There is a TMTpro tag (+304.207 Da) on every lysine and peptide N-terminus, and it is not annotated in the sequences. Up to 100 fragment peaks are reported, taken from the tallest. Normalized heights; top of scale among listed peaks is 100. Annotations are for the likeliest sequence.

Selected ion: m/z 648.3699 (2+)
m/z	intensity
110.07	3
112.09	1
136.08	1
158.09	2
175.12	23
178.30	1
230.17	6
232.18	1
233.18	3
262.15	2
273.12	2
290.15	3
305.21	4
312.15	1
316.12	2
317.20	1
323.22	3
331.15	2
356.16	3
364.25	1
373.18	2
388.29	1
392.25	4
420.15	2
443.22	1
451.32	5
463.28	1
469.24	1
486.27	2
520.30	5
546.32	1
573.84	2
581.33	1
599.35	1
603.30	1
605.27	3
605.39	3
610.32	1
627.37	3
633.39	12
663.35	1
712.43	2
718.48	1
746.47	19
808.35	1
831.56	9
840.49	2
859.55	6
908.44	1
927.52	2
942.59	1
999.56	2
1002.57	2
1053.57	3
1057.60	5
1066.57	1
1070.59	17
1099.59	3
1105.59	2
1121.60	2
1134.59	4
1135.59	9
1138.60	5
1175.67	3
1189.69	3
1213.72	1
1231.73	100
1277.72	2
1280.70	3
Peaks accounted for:
y1	175.12
y2	290.15
y5	663.35
b1	392.25
b2	520.30
b3	633.39
b4	746.47
b5	859.55
y1-17	158.09
y2-17	273.12
y3-64	373.18
y3-17	420.15
y4-64	486.27
y5-64	599.35
y6-64	712.43
y7-64	840.49
b6-64	942.59
a1	364.25
a3	605.39
a4	718.48
a5	831.56
immonium R-17	112.09
whole tag	305.21
Best hit: SQLLIM(ox)DR
Chance of being right: 95%
Elemental formula: C49[13C]7H99N13[15N]2O17S
Error: +1.0 ppm
Bonds covered: 7 of 7
Protein's organism: Mus musculus

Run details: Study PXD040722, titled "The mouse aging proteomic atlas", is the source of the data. The origin of the sample is Mus musculus. Sample conditions: strain: C57BL/6J; genotype: wild type; mixed in run: ages 6, 15, 24 and 30 months. Proteolysis was carried out with trypsin. The mass spectrometer used for acquisition was Orbitrap Fusion Lumos.